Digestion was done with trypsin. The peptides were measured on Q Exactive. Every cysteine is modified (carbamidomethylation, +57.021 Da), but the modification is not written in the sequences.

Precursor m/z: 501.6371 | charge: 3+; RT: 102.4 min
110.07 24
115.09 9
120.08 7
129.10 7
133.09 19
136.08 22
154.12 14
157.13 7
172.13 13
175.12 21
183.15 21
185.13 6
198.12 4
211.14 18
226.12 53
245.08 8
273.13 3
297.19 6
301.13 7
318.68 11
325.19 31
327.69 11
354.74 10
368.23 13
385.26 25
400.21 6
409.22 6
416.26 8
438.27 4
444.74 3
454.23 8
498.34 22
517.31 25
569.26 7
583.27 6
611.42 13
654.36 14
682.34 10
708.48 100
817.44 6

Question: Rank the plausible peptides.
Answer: EDIPQVLPILPLR
Reliability: 0.99

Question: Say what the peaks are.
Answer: 175.12: y_1 | 245.08: b_2 | 325.19: internal-PQV | 354.74: y_6 2+ | 368.23: y_3-NH3 | 385.26: y_3 | 438.27: internal-IPQV | 454.23: internal-DIPQ | 498.34: y_4 | 583.27: b_5 | 611.42: y_5 | 682.34: b_6 | 708.48: y_6

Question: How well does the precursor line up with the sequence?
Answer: A theoretical m/z of 501.6362 puts the error at +1.8 ppm.

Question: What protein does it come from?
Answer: Lon protease 2 (lon2, P36774), residues 27 to 39 (shared; other genes: 1).

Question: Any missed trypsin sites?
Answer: Zero.